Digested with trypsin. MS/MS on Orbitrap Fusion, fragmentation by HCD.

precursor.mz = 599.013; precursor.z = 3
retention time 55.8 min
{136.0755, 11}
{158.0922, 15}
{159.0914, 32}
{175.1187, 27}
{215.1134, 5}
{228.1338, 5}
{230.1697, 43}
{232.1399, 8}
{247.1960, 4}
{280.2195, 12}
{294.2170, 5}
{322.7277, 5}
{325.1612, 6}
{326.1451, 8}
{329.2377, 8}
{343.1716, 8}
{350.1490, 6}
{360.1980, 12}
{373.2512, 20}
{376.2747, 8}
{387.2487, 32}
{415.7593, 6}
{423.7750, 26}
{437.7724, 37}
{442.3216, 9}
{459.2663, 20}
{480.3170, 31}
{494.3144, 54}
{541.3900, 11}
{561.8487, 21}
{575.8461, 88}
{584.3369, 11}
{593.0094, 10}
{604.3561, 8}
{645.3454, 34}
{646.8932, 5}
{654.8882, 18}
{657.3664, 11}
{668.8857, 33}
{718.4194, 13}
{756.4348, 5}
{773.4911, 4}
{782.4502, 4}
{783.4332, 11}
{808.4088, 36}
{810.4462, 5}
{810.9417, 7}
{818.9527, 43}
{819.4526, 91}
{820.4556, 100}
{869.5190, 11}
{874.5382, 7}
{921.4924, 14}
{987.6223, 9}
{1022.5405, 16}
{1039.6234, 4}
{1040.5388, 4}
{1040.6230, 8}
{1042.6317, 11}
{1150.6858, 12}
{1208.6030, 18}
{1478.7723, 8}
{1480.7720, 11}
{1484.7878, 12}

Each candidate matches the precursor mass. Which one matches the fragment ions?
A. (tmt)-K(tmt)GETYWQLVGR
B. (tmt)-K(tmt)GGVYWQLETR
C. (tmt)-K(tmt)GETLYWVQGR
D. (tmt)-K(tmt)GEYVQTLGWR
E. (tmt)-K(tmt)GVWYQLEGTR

Answer: C ((tmt)-K(tmt)GETLYWVQGR).

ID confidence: 99%
Annotation: immonium Y = 136.0755 | y1-17 = 158.0922 | immonium W = 159.0914 | y1 = 175.1187 | y2-17 = 215.1134 | internal VQ = 228.1338 | cleaved tag = 230.1697 | y2 = 232.1399 | b1^2+ = 294.2170 | b2^2+ = 322.7277 | y3-17 = 343.1716 | internal YW = 350.1490 | y3 = 360.1980 | b3^2+ = 387.2487 | b4^2+ = 437.7724 | y4 = 459.2663 | b5^2+ = 494.3144 | b6^2+ = 575.8461 | parent-18^3+ = 593.0094 | y5 = 645.3454 | b7^2+ = 668.8857 | b8^2+ = 718.4194 | b3 = 773.4911 | b9^2+ = 782.4502 | y6 = 808.4088 | b4 = 874.5382 | y7 = 921.4924 | b5 = 987.6223 | y8 = 1022.5405 | b6 = 1150.6858 | y10 = 1208.6030
Likely also present: (tmt)-VIVPGTVGAR/2 at m/z 599.38, with b2 = 442.3216 | b3 = 541.3900 | y7 = 657.3664 | y8 = 756.4348 | y9 = 869.5190